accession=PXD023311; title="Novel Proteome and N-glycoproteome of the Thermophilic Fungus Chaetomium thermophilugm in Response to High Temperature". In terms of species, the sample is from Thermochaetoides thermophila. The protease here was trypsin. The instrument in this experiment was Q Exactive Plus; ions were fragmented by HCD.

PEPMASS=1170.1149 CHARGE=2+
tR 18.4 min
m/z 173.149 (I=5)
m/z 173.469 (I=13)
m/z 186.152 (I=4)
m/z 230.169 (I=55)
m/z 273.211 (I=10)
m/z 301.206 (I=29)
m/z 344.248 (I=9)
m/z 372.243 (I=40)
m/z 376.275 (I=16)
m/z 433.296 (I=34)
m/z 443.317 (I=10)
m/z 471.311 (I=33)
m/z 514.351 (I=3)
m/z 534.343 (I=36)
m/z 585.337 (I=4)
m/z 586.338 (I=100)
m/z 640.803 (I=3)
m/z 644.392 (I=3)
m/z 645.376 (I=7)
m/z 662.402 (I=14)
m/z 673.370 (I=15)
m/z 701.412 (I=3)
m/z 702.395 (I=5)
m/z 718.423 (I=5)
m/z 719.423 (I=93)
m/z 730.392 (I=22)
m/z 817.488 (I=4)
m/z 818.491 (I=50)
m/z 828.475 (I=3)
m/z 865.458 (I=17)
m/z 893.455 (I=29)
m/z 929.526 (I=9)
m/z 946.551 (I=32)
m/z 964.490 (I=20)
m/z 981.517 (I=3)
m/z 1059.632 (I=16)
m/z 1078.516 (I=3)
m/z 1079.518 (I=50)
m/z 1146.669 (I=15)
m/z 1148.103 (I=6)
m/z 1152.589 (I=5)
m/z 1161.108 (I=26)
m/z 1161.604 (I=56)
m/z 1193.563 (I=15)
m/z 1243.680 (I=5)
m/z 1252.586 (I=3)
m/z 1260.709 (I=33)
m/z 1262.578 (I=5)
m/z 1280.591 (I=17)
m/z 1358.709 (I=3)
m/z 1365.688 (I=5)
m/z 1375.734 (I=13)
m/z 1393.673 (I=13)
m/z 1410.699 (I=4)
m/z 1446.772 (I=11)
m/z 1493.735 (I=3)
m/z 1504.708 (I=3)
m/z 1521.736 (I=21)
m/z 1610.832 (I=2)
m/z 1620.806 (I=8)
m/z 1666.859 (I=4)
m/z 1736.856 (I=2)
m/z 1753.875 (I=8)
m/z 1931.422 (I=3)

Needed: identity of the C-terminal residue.
Residue: lysine (K).

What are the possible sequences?
(+229.16)-AAVDSGYADNSLQVGQTGK(+229.16)
Confidence: 0.99

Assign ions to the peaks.
  376.275 y1
  433.296 y2
  534.343 y3
  662.402 y4
  719.423 y5
  818.491 y6
  946.551 y7
  1059.632 y8
  1146.669 y9
  1260.709 y10
  1375.734 y11
  1446.772 y12
  1666.859 y14
  1753.875 y15
  301.206 b1
  372.243 b2
  471.311 b3
  586.338 b4
  673.370 b5
  730.392 b6
  893.455 b7
  964.490 b8
  1079.518 b9
  1193.563 b10
  1280.591 b11
  1393.673 b12
  1521.736 b13
  1620.806 b14
  644.392 y4-18
  645.376 y4-17
  701.412 y5-18
  702.395 y5-17
  929.526 y7-17
  1243.680 y10-17
  1358.709 y11-17
  1736.856 y15-17
  1262.578 b11-18
  1504.708 b13-17
  273.211 a1
  344.248 a2
  443.317 a3
  865.458 a7
  1365.688 a12
  1493.735 a13
  1161.108 precursor-18^2
  1161.604 precursor-17^2
  230.169 whole tag